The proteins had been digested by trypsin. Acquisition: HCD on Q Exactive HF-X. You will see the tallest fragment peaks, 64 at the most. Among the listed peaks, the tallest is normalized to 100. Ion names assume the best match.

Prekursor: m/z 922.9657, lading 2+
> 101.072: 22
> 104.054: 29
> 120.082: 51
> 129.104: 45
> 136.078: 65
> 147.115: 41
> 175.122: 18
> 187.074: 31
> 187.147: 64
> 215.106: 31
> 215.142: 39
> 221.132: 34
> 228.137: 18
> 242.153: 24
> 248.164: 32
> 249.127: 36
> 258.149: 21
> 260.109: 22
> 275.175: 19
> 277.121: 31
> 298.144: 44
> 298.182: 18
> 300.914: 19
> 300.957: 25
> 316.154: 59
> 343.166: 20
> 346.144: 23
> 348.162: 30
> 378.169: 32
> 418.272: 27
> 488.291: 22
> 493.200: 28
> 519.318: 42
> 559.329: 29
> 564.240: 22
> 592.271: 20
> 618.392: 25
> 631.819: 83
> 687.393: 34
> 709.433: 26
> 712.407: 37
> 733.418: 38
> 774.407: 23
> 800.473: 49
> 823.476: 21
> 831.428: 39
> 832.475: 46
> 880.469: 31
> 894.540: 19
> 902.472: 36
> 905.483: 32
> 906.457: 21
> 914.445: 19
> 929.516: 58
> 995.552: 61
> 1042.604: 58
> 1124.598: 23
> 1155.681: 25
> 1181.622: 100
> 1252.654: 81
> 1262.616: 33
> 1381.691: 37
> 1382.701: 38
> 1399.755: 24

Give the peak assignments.
147.115 y1, 275.175 y2, 488.291 y4, 559.329 y5, 687.393 y6, 800.473 y7, 929.516 y8, 1042.604 y9, 1155.681 y10, 1399.755 y12, 187.074 b2, 129.104 y1-H2O, 258.149 y2-NH3, 101.072 imm(Q), 104.054 imm(M)

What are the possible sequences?
GEMQDELLELQANVQK (confident)
Looks chimeric with: VDTFEAGEYVDVTGITK [z=2] - 215.106 b2, 248.164 y2, 316.154 b3, 418.272 y4, 519.318 y5, 592.271 b5, 618.392 y6, 733.418 y7, 995.552 y9, 1124.598 y10, 1181.622 y11, 1252.654 y12